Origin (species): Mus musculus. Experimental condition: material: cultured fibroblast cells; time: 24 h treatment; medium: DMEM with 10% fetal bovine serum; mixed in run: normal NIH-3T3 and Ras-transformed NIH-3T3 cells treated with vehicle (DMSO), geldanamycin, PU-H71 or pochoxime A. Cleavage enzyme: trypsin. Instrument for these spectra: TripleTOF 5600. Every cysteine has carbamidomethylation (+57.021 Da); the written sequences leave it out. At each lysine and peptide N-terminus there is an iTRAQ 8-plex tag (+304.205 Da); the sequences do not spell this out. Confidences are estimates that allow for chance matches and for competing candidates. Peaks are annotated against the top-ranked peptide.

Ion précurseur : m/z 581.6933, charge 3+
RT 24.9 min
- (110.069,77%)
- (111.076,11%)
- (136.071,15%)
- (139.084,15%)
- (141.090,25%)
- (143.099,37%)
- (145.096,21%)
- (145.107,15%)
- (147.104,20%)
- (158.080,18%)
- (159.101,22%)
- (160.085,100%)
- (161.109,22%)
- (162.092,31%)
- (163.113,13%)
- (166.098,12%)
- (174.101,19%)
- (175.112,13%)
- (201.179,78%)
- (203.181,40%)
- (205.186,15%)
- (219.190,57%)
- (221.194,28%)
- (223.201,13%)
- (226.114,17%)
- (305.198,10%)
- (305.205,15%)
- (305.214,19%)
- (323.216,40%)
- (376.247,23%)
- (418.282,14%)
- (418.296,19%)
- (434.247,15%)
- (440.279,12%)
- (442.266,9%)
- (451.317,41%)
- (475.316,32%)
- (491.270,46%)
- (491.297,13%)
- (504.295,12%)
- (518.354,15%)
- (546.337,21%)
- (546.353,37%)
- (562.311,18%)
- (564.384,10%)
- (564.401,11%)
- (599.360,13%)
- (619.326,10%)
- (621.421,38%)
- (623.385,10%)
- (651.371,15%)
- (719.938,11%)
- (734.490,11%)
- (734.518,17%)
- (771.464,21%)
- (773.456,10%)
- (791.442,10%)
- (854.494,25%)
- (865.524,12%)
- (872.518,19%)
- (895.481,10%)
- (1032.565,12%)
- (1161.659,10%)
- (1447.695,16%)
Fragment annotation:
110.07  imm H
305.21  tag ion
418.30  b1
451.32  y1
475.32  b2
518.35  a3
546.35  b3
564.40  y2
599.36  y8++
621.42  y3
771.46  b5
854.49  b6-H2O
872.52  b6
1161.66  b9-H2O
Candidates, best first:
1. LGAPQTHLGLK 99%
Chemical formula: C65[13C]14H135N21[15N]2O20
Precursor mass error: -4.8 ppm